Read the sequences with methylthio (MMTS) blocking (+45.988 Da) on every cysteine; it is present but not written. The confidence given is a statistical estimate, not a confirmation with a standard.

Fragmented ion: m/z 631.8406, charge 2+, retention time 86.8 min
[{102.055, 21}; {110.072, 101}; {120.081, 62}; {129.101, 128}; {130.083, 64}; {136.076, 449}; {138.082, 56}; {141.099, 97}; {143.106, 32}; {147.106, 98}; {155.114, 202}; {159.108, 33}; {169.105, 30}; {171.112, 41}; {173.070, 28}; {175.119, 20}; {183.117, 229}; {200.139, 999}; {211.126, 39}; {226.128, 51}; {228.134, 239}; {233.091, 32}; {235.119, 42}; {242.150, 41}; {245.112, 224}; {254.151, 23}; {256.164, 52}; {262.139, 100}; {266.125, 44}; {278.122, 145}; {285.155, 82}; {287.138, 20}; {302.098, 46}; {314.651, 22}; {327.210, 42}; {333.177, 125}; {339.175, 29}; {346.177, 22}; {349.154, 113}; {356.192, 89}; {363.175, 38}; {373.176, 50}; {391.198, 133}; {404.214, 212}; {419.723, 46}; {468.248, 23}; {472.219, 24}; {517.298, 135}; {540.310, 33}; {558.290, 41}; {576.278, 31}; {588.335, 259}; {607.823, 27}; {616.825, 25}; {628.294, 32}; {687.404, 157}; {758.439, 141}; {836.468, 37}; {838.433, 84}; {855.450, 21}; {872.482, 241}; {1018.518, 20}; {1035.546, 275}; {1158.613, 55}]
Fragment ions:
  262.139 y2 +DK
  333.177 y3 +A
  404.214 y4 +A
  517.298 y5 +L
  588.335 y6 +A
  687.404 y7 +V
  758.439 y8 +A
  872.482 y9 +N
  1035.546 y10 +Y
  228.134 b2 +NL
  391.198 b3 +Y
  576.278 b5 +NA
  129.101 y1-H2O
  245.112 y2-NH3
  855.450 y9-NH3
  1018.518 y10-NH3
  200.139 a2
  171.112 int. AV
  242.150 int. AVA
  256.164 int. ALA
  285.155 int. NAV
  356.192 int. NAVA
  136.076 immonium Y
Peptide call: NLYNAVALAADK
Posterior probability: 0.99
Calculated mass: 1261.6667 Da
Mass error: -0.0 ppm
Explained intensity: 65%
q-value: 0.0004
Order not fixed by the main ion series: N1-L2, D11-K12

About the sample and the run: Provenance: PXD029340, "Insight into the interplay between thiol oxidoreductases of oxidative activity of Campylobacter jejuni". The analysed material came from Campylobacter jejuni subsp. jejuni 81116. Sample details: strain: 81116; genome: CP000814; material: cells; extract: periplasmic proteins (osmotic shock, TCA precipitation); medium: BHI with 5% fetal bovine serum; time: 16-18 h; setting: microaerobic, 37 °C. The digesting enzyme was trypsin. The measurements were made on Q Exactive.